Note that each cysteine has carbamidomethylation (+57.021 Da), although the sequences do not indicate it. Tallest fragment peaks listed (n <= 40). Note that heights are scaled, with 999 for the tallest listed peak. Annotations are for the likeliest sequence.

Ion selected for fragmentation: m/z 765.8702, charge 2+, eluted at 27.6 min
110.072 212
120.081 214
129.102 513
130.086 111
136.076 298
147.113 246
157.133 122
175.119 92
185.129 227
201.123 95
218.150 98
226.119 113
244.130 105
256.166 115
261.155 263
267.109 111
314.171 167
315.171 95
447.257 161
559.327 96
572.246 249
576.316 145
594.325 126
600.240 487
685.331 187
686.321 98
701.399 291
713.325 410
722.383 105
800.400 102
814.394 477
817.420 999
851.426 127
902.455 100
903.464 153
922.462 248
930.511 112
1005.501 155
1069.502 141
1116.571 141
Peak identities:
147.113 y1
261.155 y2
447.257 y4
594.325 y5
722.383 y6
851.426 y7
922.462 y8
1069.502 y9
129.102 y1-18
130.086 y1-17
244.130 y2-17
576.316 y5-18
1005.501 y9-64
120.081 imm. F
136.076 imm. Y
Sequence: AGLGYM(+15.99)AEQFSVNK
Assignment confidence: 99%
Precursor mass error: +4.8 ppm; Explained intensity: 36%; Bonds covered: 8 of 13; Observed mass: 1529.726 Da; Residues the ladder does not order: A1-Y5, S11-V12

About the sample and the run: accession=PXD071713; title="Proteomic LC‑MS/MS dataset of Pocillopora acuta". Sample source (organism): Pocillopora acuta. Experimental condition: material: whole larvae (pool of 10); time: stage 4 settler. Proteins were proteolysed with trypsin. Fragmentation: HCD; instrument: Q Exactive HF.